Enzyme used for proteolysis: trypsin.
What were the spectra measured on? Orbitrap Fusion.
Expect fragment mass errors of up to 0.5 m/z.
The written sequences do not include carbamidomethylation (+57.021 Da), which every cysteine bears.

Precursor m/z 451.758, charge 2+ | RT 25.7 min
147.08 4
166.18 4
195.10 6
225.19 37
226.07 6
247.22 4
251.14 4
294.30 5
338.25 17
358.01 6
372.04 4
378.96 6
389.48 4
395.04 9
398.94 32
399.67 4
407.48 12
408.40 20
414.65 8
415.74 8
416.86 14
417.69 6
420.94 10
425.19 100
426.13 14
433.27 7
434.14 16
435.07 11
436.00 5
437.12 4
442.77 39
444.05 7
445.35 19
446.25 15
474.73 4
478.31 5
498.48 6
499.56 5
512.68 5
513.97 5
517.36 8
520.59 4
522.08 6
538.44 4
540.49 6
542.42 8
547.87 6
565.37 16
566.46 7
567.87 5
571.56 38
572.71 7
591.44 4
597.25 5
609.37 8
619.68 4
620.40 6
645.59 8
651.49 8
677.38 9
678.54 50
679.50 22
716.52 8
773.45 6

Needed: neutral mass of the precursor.
The calculation (m/z − 1.00728) × 2 returns 901.501 Da.

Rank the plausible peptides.
SHLSALFK (prob. 99%)

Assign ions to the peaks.
y1 147.08 | b2 225.19 | y2 294.30 | b3 338.25 | y7^2 408.40 | b4 425.19 | b4 isotope 426.13 | prec-H2O^2 442.77 | y5 565.37 | y5 isotope 566.46 | b6-H2O 591.44 | b6 609.37 | y6 678.54 | y6 isotope 679.50